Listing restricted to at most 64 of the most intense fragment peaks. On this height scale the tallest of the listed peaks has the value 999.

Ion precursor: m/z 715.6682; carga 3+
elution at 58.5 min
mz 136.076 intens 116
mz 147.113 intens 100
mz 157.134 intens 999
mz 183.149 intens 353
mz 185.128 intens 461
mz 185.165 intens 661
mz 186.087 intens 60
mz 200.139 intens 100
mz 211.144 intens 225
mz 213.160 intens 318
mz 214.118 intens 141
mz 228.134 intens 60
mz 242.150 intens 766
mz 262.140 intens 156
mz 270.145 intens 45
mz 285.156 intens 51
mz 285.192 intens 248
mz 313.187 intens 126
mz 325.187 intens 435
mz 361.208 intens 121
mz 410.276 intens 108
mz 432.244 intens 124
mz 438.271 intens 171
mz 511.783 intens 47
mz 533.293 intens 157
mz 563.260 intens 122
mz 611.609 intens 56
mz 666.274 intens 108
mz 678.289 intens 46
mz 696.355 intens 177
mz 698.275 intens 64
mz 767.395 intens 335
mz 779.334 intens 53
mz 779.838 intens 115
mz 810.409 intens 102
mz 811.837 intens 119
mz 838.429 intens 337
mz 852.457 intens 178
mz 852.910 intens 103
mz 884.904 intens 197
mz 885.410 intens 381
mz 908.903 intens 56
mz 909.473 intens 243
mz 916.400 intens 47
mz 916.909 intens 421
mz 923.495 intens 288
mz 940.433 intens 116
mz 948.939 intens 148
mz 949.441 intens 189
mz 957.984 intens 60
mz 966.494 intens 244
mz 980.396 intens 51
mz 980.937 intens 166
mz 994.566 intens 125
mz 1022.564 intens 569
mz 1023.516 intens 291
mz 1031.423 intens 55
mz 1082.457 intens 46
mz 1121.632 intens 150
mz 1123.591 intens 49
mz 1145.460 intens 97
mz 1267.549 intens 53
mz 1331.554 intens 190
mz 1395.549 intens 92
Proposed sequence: AIGAPINIWNDHTDAM(ox)SM(ox)R
Est. probability: 90%
Lower-ranked matches: none found
Modifications: oxidation on M16 and oxidation on M18
Calculated monoisotopic mass: 2143.9779 Da
Precursor error: +2.3 ppm
Protein: Pyruvate ferredoxin oxidoreductase (porA, A0A2K8U5B3)
Residues: 109-127
Precursor neutral mass: 2143.983 Da
Residues whose order the peaks leave open: A1-I2, P5-I6, N7-I8, W9-D11, H12-R19
Ions assigned: {"a2": 157.134, "b2": 185.128, "b3": 242.150, "a4": 285.192, "b4": 313.187, "int(PIN)": 325.187, "int(PINI)": 438.271, "y5-CH4SO": 563.260, "y11-CH4SO++": 666.274, "y6-CH4SO": 678.289, "y11++": 698.275, "y7-CH4SO": 779.334, "y13-CH4SO++": 779.838, "y13++": 811.837, "y15-CH4SO++": 884.904, "y15-CH4SO++ iso1": 885.410, "y8-CH4SO": 916.400, "y15++": 916.909, "y17-CH4SO++": 948.939, "y17-CH4SO++ iso1": 949.441, "y8": 980.396, "y17++": 980.937, "y9-CH4SO": 1031.423, "y10-CH4SO": 1145.460, "y11": 1395.549}
Looks chimeric with: LVAEARPDAVVNAAAYTAVDK [z=3] - y1 147.113, b2 213.160, y2 262.140, y3 361.208, y4 432.244, y5 533.293, y6 696.355, y7 767.395, y8 838.429, b8 852.457, y9 909.473, b9 923.495, b10 1022.564, y10 1023.516, b11 1121.632

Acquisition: Sample organism: Candidatus Thiodictyon syntrophicum str. Cad16. The digestion used trypsin. Instrument: Q Exactive (fragmentation by HCD).